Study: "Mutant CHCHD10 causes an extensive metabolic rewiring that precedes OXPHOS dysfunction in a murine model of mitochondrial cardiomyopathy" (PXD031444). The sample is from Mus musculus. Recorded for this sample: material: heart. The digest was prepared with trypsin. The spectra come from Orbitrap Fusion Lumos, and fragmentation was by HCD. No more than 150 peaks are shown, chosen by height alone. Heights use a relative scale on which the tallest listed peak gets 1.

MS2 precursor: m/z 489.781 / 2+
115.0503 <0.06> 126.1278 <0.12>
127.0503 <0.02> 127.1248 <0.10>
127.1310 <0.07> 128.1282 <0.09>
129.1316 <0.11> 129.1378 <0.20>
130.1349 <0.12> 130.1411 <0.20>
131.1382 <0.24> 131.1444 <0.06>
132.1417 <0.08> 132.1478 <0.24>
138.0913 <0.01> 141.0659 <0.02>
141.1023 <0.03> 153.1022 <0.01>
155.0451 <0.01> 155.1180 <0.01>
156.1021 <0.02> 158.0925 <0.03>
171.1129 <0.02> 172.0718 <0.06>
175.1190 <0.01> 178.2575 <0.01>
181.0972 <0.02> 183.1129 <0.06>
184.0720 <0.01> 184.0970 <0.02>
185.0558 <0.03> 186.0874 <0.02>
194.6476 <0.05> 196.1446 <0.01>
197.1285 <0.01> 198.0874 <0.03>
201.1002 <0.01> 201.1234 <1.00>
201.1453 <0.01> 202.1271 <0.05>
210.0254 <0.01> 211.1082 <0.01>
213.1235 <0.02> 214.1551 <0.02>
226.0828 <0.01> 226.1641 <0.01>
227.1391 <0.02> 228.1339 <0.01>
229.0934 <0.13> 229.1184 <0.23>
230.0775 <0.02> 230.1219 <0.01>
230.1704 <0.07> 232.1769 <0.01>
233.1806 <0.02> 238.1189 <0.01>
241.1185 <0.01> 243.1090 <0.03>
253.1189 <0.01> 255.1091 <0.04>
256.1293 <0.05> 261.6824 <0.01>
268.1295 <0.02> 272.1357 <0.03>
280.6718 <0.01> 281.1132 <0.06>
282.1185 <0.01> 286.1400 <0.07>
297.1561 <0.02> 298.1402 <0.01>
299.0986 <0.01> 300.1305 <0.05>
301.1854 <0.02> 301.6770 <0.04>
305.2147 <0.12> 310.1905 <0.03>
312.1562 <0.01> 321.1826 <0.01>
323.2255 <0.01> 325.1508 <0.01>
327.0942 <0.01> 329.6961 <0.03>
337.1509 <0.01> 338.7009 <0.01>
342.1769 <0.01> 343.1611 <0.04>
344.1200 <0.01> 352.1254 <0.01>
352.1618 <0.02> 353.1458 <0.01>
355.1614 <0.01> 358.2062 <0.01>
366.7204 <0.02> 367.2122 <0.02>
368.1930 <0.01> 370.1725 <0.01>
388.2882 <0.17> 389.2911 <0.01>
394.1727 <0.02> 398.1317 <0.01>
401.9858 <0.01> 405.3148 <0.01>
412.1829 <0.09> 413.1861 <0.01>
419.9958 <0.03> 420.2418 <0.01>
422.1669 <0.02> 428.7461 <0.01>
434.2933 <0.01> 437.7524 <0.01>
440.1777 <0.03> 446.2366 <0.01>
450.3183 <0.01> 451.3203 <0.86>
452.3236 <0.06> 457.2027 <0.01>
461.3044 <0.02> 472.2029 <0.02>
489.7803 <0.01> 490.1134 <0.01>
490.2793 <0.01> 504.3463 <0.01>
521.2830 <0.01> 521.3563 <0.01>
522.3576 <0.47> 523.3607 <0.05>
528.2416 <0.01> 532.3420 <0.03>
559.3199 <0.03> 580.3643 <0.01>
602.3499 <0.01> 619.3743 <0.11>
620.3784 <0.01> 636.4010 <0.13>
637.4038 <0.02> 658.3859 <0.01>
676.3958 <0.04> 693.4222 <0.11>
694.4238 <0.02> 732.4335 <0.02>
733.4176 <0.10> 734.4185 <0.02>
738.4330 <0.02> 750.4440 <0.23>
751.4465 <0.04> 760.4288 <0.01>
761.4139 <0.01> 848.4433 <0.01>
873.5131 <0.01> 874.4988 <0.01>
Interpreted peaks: 451.3203: y1 +K(tmtpro), 522.3576: y2 +A, 636.4010: y3 +N, 693.4222: y4 +G, 750.4440: y5 +G, 229.1184: b2 +DL, 286.1400: b3 +G, 343.1611: b4 +G, 457.2027: b5 +N, 528.2416: b6 +A, 434.2933: y1-NH3, 504.3463: y2-H2O, 619.3743: y3-NH3, 676.3958: y4-NH3, 338.7009: y4-NH3++, 733.4176: y5-NH3, 367.2122: y5-NH3++, 211.1082: b2-H2O, 268.1295: b3-H2O, 325.1508: b4-H2O, 440.1777: b5-NH3, 201.1234: a2, 489.7803: prec++, 115.0503: int(GG), 158.0925: int(NA-CO), 171.1129: int(LG), 172.0718: int(GN), 186.0874: int(NA), 228.1339: int(LGG), 229.0934: int(GGN), 243.1090: int(GNA), 300.1305: int(GGNA), 342.1769: int(LGGN), 305.2147: cleaved tag, 126.1278: reporter, 127.1248: reporter, 127.1310: reporter, 128.1282: reporter, 129.1316: reporter, 129.1378: reporter, 130.1349: reporter, 130.1411: reporter, 131.1382: reporter, 131.1444: reporter, 132.1417: reporter, 132.1478: reporter, 202.1271: a2 iso1, 230.1219: b2 iso1, 452.3236: y1 iso1, 490.2793: prec++ iso1, 523.3607: y2 iso1, 620.3784: y3-NH3 iso1, 637.4038: y3 iso1, 694.4238: y4 iso1, 734.4185: y5-NH3 iso1, 751.4465: y5 iso1
Peptide candidates:
* DLGGNAK(tmtpro) (95%)
Formula: C35[13C]7H72N10[15N]2O14
Calculated monoisotopic mass: 977.5466 Da
Share of listed intensity explained: 76%
Source protein: Isocitrate dehydrogenase [NAD] subunit alpha, mitochondrial (Idh3a, Q9D6R2)
Precursor neutral mass: 977.547 Da